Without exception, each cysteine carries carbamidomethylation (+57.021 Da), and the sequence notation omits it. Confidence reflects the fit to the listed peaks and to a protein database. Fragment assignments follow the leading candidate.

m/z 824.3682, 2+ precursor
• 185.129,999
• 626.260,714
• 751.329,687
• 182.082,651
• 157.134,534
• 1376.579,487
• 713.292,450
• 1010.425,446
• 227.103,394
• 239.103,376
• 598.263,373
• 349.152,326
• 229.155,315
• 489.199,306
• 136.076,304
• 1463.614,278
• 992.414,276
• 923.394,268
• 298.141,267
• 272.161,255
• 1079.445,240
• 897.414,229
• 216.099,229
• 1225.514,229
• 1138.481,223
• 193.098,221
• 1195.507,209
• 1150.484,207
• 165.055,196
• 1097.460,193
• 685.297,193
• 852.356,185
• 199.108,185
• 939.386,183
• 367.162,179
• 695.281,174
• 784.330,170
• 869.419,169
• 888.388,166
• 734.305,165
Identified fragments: 182.082 is y1 +Y, 239.103 is y2 +G, 367.162 is y3 +Q, 751.329 is y7, 888.388 is y8 +H, 1150.484 is y10 +FD, 1376.579 is y12 +PE, 1463.614 is y13 +S, 185.129 is b2 +IA, 272.161 is b3 +S, 897.414 is b8, 349.152 is y3-H2O, 734.305 is y7-NH3, 157.134 is a2, 869.419 is a8, 199.108 is int PE-CO, 216.099 is int SQ, 227.103 is int PE, 298.141 is int PEA, 489.199 is int PEFD, 626.260 is int PEFDH, 136.076 is immonium Y
Best hit: IASPEFDHPEASQGY
Confidence in the match: 0.99
Theoretical neutral mass: 1646.7213 Da | Error: +0.4 ppm | Matched intensity: 64% | Cleavages seen: 8 of 14 | Species: Caenorhabditis elegans | Precursor neutral mass: 1646.722 Da | Order not fixed by the main ion series: I1-A2, P4-E5, F6-D7, P9-S12

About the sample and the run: In terms of species, the sample is from Caenorhabditis elegans. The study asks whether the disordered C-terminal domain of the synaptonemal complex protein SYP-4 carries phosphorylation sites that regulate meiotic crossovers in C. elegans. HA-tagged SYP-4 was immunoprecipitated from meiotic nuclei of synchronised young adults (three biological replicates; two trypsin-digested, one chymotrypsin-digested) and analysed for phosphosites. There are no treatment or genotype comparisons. Recorded for this sample: strain: syp-4::ha(ie29); gfp::cosa-1(meIs8); genotype: HA-tagged SYP-4, GFP-tagged COSA-1; material: meiotic nuclei from germline; time: young adult (48 hours after L1); medium: peptone-enriched nematode growth medium with E. coli OP50; treatment: bait: anti-HA antibody (SYP-4::HA); extract: anti-HA immunoprecipitation, in-gel digestion. Protease used: chymotrypsin.